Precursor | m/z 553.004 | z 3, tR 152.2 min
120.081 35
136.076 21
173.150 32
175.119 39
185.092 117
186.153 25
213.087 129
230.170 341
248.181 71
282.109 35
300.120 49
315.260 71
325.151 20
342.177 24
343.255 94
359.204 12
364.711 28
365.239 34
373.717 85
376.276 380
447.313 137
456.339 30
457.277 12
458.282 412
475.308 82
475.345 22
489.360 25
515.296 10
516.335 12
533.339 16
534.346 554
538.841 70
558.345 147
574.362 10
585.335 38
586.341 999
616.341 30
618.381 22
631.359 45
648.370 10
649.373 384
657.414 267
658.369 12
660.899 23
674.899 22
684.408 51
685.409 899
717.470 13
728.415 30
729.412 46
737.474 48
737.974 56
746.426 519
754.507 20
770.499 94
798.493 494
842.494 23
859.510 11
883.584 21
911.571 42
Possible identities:
* [+229.1629]-IDQVLIPDSAK[+229.1629] (almost certain)
Elemental formula: C69[13C]8H131N15[15N]2O22 | Intensity explained: 86% | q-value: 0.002 | Taxon: Homo sapiens
Ion assignments:
120.081 35 unknown
136.076 21 unknown
173.150 32 unknown
175.119 39 unknown
185.092 117 internal PD-CO
186.153 25 unknown
213.087 129 internal PD
230.170 341 whole tag
248.181 71 unknown
282.109 35 internal PDS-H2O
300.120 49 internal PDS
315.260 71 a1
325.151 20 unknown
342.177 24 unknown
343.255 94 b1
359.204 12 unknown
364.711 28 y5-H2O++
365.239 34 unknown
373.717 85 y5++
376.276 380 y1
447.313 137 y2
456.339 30 unknown
457.277 12 unknown
458.282 412 b2
475.308 82 unknown
475.345 22 unknown
489.360 25 unknown
515.296 10 unknown
516.335 12 y3-H2O
533.339 16 unknown
534.346 554 y3
538.841 70 unknown
558.345 147 a3
574.362 10 unknown
585.335 38 unknown
586.341 999 b3
616.341 30 unknown
618.381 22 unknown
631.359 45 y4-H2O
648.370 10 unknown
649.373 384 y4
657.414 267 a4
658.369 12 unknown
660.899 23 unknown
674.899 22 unknown
684.408 51 unknown
685.409 899 b4
717.470 13 unknown
728.415 30 y5-H2O
729.412 46 unknown
737.474 48 unknown
737.974 56 unknown
746.426 519 y5
754.507 20 unknown
770.499 94 a5
798.493 494 b5
842.494 23 unknown
859.510 11 y6
883.584 21 a6
911.571 42 b6

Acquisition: The sample was sourced from Homo sapiens. Experimental condition: material: lung tissue; clinical group: never-smoker lung adenocarcinoma without EGFR or ALK alteration; extract: tryptic peptides, high-pH reversed-phase fraction, global proteome; fraction: 4. Peptides were produced with trypsin as the protease. Fragmentation: HCD; instrument: Q Exactive.